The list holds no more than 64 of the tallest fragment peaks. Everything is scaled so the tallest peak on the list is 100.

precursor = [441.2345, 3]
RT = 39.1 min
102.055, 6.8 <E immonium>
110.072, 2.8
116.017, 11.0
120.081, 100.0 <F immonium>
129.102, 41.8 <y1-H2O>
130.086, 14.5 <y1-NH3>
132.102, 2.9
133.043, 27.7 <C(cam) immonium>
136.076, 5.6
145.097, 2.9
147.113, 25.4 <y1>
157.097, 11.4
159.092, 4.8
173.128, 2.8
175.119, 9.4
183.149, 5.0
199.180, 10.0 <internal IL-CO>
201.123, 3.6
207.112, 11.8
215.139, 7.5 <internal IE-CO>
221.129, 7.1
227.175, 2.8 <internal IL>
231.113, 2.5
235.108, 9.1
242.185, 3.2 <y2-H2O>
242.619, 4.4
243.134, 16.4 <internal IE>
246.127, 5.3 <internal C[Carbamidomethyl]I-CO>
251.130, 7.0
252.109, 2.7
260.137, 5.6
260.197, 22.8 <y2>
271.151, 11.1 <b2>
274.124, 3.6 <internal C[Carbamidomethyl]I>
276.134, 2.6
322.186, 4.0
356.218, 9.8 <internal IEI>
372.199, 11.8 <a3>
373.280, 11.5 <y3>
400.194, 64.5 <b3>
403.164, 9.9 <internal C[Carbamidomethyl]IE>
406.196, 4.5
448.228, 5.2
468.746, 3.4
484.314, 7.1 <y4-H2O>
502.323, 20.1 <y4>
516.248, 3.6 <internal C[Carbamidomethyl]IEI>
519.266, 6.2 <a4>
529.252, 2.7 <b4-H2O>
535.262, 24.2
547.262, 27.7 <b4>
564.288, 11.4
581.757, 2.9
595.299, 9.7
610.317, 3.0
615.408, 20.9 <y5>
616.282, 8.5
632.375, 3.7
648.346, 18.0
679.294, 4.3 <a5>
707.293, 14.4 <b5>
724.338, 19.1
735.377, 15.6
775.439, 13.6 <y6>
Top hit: RNEFC[Carbamidomethyl]IEILK (99%)
Modified residues: carbamidomethylation on C5
Elemental formula: C58H96N16O17S
Error: -3.3 ppm
Cleavages seen: 8 of 9
From protein: C-type lectin domain-containing protein (PSYICH_LOCUS13217, A0A9P0D2A9)
Residues: 262-271
Organism: Psylliodes chrysocephalus
Order not fixed by the main ion series: R1-N2

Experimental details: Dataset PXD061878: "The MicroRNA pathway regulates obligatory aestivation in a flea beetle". Species of origin: Psylliodes chrysocephalus. Sample details: material: whole body, adult females (pool of 4). Proteolysis was carried out with trypsin. Precursors were fragmented using HCD; instrument: Q Exactive.